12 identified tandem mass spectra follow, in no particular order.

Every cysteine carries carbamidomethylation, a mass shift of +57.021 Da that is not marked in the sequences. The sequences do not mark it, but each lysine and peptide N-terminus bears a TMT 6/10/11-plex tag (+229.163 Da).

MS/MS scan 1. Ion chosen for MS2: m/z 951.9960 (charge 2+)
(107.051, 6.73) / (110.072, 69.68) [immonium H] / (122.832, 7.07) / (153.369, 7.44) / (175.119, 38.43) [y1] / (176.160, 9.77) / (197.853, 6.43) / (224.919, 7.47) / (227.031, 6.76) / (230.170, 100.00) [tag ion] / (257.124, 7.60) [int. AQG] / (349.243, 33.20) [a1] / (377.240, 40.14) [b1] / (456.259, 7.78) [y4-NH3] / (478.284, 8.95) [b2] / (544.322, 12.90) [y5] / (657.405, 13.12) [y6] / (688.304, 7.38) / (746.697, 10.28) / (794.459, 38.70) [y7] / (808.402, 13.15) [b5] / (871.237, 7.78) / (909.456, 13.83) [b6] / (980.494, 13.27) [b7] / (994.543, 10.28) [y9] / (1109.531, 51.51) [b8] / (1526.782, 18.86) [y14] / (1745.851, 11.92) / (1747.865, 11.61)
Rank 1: FTNSETAEHIAQGLR - confident, 99%
Elemental formula: C79[13C]4H132N23[15N]O27
Backbone bonds with an ion: 9 of 14

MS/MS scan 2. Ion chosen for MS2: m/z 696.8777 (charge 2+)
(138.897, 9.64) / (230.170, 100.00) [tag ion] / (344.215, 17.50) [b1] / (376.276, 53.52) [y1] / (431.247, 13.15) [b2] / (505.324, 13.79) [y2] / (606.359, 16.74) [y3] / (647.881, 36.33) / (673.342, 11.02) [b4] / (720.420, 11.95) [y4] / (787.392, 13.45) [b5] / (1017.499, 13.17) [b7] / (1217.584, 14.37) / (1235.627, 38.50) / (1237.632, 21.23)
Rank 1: NSQNNTEK - confident, 99%
Elemental formula: C51[13C]8H99N15[15N]2O21
Backbone bonds with an ion: 6 of 7

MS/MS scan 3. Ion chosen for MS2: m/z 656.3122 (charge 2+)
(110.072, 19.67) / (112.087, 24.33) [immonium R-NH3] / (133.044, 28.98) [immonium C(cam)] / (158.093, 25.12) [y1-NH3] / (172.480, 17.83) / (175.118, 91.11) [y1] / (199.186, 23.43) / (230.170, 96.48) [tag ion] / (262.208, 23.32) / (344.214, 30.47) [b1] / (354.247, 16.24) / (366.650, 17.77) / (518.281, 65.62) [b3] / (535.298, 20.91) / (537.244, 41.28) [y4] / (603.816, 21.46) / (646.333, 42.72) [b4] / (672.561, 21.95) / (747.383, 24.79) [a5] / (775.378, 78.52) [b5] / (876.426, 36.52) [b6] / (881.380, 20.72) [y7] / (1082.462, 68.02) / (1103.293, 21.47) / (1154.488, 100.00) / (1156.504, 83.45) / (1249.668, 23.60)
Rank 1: NSSQETCTR - confident, 99%
Elemental formula: C47[13C]4H87N16[15N]O21S
Backbone bonds with an ion: 7 of 8

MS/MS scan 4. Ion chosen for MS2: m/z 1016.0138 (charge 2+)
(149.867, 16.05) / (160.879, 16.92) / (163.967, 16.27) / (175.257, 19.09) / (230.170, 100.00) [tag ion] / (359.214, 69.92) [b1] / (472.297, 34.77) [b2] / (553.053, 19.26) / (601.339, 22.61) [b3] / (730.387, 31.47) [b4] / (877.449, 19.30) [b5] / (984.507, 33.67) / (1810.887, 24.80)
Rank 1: EIEEFLSEAACM(ox)K - fairly confident, 90%
Elemental formula: C82[13C]8H145N17[15N]2O29S2
Backbone bonds with an ion: 5 of 12

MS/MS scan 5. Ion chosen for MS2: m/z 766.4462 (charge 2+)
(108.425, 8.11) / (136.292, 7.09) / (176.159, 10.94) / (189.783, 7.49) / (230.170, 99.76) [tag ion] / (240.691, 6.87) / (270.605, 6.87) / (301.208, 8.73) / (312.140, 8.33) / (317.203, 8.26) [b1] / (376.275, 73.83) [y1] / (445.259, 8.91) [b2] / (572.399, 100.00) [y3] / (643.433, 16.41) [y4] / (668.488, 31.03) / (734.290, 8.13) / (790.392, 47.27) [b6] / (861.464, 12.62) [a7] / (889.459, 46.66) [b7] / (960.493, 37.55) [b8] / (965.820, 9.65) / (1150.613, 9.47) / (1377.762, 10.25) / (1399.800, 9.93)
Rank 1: SQGSSNVAPVK - confident, 99%
Elemental formula: C60[13C]8H116N16[15N]2O21
Backbone bonds with an ion: 6 of 10

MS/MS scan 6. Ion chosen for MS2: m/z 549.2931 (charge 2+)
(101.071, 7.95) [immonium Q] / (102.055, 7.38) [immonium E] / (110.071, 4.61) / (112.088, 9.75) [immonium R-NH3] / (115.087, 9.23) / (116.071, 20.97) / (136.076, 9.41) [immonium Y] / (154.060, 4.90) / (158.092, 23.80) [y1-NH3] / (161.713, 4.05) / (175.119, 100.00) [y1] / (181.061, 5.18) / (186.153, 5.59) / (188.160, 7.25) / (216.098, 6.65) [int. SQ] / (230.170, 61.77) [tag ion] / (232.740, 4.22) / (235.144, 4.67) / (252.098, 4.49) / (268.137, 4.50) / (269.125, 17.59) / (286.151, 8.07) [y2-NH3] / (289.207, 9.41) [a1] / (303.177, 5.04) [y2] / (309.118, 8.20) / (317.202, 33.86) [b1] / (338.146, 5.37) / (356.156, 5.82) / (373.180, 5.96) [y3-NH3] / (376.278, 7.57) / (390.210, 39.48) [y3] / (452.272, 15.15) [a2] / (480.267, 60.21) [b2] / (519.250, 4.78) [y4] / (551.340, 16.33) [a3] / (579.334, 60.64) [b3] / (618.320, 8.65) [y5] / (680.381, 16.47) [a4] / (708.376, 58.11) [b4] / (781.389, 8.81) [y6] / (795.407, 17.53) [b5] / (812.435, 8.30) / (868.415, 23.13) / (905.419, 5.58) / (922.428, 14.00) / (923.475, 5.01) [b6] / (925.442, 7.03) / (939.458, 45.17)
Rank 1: SYVESQR - confident, 99%
Elemental formula: C44[13C]4H77N12[15N]O16
Backbone bonds with an ion: 6 of 6

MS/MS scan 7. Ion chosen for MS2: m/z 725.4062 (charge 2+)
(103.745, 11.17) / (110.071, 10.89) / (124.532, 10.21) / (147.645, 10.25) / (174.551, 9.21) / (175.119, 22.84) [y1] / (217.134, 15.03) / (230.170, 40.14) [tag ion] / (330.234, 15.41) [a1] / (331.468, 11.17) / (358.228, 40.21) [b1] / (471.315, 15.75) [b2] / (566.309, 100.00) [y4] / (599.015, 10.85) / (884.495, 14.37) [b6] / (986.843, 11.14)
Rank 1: QLLANDPFFR - fairly confident, 90%
Elemental formula: C65[13C]4H105N16[15N]O17
Backbone bonds with an ion: 4 of 9

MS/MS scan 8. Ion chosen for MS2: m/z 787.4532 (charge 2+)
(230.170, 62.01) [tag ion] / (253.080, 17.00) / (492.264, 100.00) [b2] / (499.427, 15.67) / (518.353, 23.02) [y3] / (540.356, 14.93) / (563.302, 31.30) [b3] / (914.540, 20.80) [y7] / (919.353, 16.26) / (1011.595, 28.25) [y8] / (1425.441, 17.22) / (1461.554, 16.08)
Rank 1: FDAPPEAVAAK - fairly confident, 90%
Elemental formula: C67[13C]8H118N14[15N]2O20
Backbone bonds with an ion: 4 of 10

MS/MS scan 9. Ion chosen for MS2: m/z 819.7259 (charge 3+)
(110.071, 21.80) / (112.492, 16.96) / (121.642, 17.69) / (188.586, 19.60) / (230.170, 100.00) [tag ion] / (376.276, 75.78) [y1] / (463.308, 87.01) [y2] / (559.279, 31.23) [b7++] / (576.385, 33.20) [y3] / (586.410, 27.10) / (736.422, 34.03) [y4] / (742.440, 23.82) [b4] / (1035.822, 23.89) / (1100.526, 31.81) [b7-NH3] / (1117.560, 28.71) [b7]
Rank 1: QRLDMEDPSCEMCLSK - fairly confident, 90%
Elemental formula: C94[13C]8H171N25[15N]2O34S4
Backbone bonds with an ion: 6 of 15

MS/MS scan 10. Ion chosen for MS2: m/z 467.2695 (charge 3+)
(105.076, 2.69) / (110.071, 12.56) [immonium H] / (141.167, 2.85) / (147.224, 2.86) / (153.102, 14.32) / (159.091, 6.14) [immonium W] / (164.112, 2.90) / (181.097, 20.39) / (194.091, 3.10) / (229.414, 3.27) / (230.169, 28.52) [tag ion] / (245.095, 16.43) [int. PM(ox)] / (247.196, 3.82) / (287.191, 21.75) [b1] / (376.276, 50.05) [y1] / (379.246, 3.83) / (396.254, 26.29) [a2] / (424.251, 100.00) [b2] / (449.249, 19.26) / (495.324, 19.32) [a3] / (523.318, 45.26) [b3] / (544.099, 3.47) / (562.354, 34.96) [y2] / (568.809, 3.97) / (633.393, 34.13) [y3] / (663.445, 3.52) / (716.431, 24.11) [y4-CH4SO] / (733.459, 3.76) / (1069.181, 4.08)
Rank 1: GHVPM(ox)AWK - confident, 99%
Elemental formula: C59[13C]8H104N14[15N]2O14S
Backbone bonds with an ion: 6 of 7

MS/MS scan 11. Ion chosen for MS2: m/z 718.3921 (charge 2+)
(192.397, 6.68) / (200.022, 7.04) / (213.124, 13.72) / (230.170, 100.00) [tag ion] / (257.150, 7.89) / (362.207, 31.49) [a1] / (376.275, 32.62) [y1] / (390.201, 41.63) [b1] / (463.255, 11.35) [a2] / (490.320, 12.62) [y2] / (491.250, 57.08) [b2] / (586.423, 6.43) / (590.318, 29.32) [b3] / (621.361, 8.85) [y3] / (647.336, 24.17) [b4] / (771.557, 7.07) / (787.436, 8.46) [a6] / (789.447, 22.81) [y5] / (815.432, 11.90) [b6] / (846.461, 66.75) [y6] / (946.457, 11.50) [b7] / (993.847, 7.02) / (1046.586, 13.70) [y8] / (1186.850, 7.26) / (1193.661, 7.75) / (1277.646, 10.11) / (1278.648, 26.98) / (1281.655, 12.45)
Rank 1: CTVGPAMNK - confident, 99%
Elemental formula: C55[13C]8H108N14[15N]2O17S2
Backbone bonds with an ion: 7 of 8

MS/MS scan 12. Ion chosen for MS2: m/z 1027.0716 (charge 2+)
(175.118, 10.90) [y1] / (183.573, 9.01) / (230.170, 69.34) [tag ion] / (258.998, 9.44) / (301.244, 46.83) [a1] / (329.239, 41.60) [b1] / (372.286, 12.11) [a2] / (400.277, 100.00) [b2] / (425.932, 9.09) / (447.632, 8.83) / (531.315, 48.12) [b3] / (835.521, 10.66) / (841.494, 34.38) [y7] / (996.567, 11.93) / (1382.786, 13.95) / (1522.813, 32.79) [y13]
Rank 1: VAMPVELNEPLNTLQR - fairly confident, 90%
Elemental formula: C87[13C]4H154N23[15N]O27S
Backbone bonds with an ion: 5 of 15

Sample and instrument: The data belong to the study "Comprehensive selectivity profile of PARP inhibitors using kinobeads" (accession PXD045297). Taxonomy: Homo sapiens. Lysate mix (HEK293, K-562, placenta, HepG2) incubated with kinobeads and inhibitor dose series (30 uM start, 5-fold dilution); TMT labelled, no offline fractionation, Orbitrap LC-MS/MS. Proteolytic enzyme: trypsin.